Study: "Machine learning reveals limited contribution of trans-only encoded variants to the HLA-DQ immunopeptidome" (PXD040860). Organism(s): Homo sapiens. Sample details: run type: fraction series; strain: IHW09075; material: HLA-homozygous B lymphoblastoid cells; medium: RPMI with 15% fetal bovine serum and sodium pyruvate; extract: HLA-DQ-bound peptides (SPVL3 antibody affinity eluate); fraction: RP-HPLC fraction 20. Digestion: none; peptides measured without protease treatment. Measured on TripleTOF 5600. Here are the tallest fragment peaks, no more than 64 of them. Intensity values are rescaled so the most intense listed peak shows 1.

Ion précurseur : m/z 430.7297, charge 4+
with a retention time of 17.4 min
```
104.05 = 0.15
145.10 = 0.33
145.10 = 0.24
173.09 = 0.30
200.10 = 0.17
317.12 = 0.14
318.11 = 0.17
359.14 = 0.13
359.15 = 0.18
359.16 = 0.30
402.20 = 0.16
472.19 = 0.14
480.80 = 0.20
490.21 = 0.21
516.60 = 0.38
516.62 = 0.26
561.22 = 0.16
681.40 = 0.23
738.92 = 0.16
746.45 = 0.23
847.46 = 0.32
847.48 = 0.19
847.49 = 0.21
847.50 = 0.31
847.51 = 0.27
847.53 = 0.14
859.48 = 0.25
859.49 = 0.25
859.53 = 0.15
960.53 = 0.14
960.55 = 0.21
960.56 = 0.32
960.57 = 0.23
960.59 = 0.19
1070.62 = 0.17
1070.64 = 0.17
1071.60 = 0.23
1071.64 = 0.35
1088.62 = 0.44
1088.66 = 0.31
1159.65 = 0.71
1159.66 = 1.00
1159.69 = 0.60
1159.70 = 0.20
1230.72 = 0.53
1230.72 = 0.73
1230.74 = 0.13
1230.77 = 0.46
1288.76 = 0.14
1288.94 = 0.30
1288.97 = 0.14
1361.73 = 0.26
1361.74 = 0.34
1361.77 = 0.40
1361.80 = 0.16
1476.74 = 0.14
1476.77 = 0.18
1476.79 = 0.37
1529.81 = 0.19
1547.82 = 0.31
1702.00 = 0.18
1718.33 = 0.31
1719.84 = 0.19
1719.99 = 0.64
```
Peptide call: TAADMAAQITKRKWE [0.99]
Modified residues: none | Calculated mass: 1718.8774 Da | Mass error: +7.1 ppm | Share of listed intensity explained: 38% | Bond coverage: 9 of 14 | Precursor neutral mass: 1718.890 Da | Residues the ladder does not order: T1-A2, K11-E15
Marked peaks: 746.45 (y5), 847.48 (y6 +T), 960.56 (y7 +I), 480.80 (y7++), 1088.62 (y8 +Q), 1159.66 (y9 +A), 1230.72 (y10 +A), 1361.74 (y11 +M), 681.40 (y11++), 1476.77 (y12 +D), 1547.82 (y13 +A), 516.60 (y13+++), 173.09 (b2 +TA), 359.16 (b4 +AD), 490.21 (b5 +M), 561.22 (b6 +A), 1070.62 (y8-H2O), 1071.60 (y8-NH3), 1529.81 (y13-H2O), 472.19 (b5-H2O), 145.10 (a2), 318.11 (int(ADM)), 104.05 (imm M)